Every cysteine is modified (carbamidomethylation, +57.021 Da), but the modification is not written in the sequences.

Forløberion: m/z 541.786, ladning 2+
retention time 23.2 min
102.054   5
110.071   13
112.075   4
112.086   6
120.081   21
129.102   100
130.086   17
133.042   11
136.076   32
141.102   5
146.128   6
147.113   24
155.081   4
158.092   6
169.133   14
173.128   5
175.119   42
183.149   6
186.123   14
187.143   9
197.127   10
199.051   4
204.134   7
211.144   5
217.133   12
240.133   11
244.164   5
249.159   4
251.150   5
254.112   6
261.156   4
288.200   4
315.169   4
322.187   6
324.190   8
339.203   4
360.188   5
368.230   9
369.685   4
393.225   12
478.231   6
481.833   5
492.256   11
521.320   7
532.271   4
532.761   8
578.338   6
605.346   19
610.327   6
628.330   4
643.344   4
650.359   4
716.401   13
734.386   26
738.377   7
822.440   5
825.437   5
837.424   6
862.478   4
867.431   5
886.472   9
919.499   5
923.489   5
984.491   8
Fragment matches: 175.119 y(1) +R, 492.256 y(4) +SMV, 605.346 y(5) +I, 734.386 y(6) +E, 862.478 y(7) +K, 919.499 y(8) +G, 478.231 b(4), 158.092 y(1)-17, 102.054 immonium E, 112.086 immonium R-17, 136.076 immonium Y
Peptide call: YGKEISMVR
Conf.: secure
Could also be: none close
Mods: none | Chemical formula: C47H79N13O14S | Monoisotopic mass: 1081.5590 Da | Bonds covered: 6 of 8 | Precursor neutral mass: 1081.557 Da | Stretches of unproven order: S6-V8

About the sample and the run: The sample: run type: standard. Precursor fragmentation: HCD. The peptides are synthetic standards.